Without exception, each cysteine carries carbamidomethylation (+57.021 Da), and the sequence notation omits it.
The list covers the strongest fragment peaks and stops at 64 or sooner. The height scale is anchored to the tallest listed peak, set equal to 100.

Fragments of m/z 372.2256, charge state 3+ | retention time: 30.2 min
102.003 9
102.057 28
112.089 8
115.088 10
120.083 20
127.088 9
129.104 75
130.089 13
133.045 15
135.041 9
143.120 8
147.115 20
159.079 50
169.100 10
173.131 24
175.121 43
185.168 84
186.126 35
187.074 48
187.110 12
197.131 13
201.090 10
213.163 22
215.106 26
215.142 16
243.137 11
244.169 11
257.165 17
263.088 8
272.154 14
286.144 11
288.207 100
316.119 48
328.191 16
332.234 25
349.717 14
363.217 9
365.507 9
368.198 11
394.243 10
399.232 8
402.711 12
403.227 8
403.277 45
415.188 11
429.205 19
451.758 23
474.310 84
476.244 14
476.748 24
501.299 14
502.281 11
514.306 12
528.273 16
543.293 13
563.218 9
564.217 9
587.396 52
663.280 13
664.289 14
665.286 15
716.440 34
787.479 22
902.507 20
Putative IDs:
1. IVDAEIAAGKK 0.99
Chemical formula: C49H87N13O16 | Precursor mass error: +14.0 ppm | Matched intensity: 47% | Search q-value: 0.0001 | Measured neutral mass: 1113.655 Da
Peaks accounted for:
| m/z | ion |
|---|---|
| 102.06 | imm E |
| 129.10 | y1-H2O+ |
| 130.09 | y1-NH3+ |
| 147.12 | y1+ |
| 185.17 | a2+ |
| 213.16 | b2+ |
| 257.17 | internal AGK |
| 286.14 | internal VDA |
| 316.12 | internal DAE |
| 328.19 | b3+ |
| 332.23 | y3+ |
| 349.72 | y7-H2O++ |
| 394.24 | y8++ |
| 399.23 | b4+ |
| 415.19 | internal VDAE |
| 429.21 | internal DAEI |
| 451.76 | y9++ |
| 474.31 | y5+ |
| 528.27 | b5+ |
| 587.40 | y6+ |
| 716.44 | y7+ |
| 787.48 | y8+ |
| 902.51 | y9+ |

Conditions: The sample: material: bacterial cells; medium: meat simulation medium; time: exponential growth phase. Enzymatic digestion was performed using trypsin. Acquisition details: instrument Q Exactive HF-X, fragmentation HCD.